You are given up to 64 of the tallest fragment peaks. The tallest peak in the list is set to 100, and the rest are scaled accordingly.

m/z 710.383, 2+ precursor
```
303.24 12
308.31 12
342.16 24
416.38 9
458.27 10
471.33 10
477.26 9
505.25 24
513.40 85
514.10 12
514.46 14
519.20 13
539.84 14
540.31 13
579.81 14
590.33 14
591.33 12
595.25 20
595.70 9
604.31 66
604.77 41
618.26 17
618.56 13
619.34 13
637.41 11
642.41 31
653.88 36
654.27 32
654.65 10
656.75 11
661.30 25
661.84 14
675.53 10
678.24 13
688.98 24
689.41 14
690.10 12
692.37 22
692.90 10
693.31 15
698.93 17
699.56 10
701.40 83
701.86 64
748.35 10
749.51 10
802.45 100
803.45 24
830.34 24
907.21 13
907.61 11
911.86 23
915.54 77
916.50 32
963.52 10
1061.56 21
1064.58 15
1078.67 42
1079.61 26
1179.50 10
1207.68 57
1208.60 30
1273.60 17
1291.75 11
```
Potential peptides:
#1 IVEYLC(+57.02)EPLRK (0.99)
Modifications: carbamidomethylation on C6; Molecular formula: C64H106N16O18S; Matched intensity: 56%; Cleavages seen: 10 of 10; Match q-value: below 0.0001; Protein's organism: Prymnesium parvum; Observed mass: 1418.751 Da; Residues the ladder does not order: none
Identified fragments:
| m/z | ion |
|---|---|
| 303.24 | y2+ +RK |
| 416.38 | y3+ +L |
| 513.40 | y4+ +P |
| 642.41 | y5+ +E |
| 802.45 | y6+ +C(+57.02) |
| 915.54 | y7+ +L |
| 458.27 | y7++ |
| 1078.67 | y8+ +Y |
| 539.84 | y8++ |
| 1207.68 | y9+ +E |
| 604.31 | y9++ |
| 653.88 | y10++ +V |
| 342.16 | b3+ +IVE |
| 505.25 | b4+ +Y |
| 618.26 | b5+ +L |
| 1273.60 | b10+ |
| 1061.56 | y8-NH3+ |
| 477.26 | a4+ |
| 701.40 | precursor-H2O++ |
| 803.45 | y6+ isotope |
| 916.50 | y7+ isotope |
| 1079.61 | y8+ isotope |
| 1208.60 | y9+ isotope |

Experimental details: Taxon: Prymnesium parvum. Enzymatic digestion was performed using trypsin. Precursors were fragmented using CID; instrument: Orbitrap Fusion. Fragment tolerance: 0.5 m/z.